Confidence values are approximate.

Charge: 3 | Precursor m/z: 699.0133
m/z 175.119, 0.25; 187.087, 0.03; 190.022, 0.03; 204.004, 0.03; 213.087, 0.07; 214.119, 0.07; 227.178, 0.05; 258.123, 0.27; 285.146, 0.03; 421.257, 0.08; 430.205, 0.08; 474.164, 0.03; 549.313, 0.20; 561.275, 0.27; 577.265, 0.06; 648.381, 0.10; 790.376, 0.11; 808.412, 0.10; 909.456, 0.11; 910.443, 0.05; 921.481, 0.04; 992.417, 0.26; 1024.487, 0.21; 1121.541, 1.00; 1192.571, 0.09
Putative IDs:
- GGVESFAAALAPDTC(+57.02)VQFVR	99%
Elemental formula: C92H143N25O29S
Theoretical neutral mass: 2094.0204 Da
Error: -1.1 ppm
Share of listed intensity explained: 76%
Backbone bonds with an ion: 12 of 19
Source protein: Glutamate--tRNA ligase (gltX, A0A060HN78)
Labelled peaks: {"y9": 1121.541, "y9++": 561.275, "y1": 175.119, "y8": 1024.487, "y4": 549.313, "y7": 909.456, "b9": 790.376, "y5": 648.381, "y6": 808.412, "y10": 1192.571, "y3": 421.257, "b3": 214.119, "int PD": 213.087, "b6": 577.265, "int PDTC(+57.02)": 474.164}

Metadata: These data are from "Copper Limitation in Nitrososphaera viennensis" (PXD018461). The biological source of the sample is Nitrososphaera viennensis EN76. Conditions of this sample: strain: EN76; material: cells; treatment: copper limitation (TETA chelator); time: 13 days; extract: TRIzol protein extract. Cleaved with trypsin. Source instrument: Q Exactive Plus. Peaks come from MaxQuant's processed lists, in which most multiply charged fragments are given as 1+.